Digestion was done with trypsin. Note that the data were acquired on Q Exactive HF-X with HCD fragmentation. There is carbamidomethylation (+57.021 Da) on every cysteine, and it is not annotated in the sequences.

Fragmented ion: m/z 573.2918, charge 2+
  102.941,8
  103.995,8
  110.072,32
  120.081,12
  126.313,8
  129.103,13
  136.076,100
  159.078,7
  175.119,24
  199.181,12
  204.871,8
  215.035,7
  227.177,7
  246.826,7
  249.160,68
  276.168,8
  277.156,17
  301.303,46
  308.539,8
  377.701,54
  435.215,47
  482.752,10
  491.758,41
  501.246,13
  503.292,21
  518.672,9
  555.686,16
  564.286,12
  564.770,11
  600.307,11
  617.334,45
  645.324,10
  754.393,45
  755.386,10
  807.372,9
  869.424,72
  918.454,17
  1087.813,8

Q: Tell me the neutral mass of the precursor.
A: From (m/z − 1.00728) × 2 we get 1144.569 Da.

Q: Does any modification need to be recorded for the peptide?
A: No modifications to list.

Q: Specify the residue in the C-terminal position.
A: Residue: arginine (R).

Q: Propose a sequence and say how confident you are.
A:
  YLDHNNLTR: 99%

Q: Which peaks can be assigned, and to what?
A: 110.072 -> immonium H, 136.076 -> immonium Y, 175.119 -> y1, 249.160 -> a2, 276.168 -> y2, 277.156 -> b2, 377.701 -> y6 2+, 435.215 -> y7 2+, 482.752 -> y8-H2O 2+, 491.758 -> y8 2+, 503.292 -> y4, 564.286 -> precursor-H2O 2+, 564.770 -> precursor-NH3 2+, 600.307 -> y5-NH3, 617.334 -> y5, 754.393 -> y6, 869.424 -> y7

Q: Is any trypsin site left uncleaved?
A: Zero.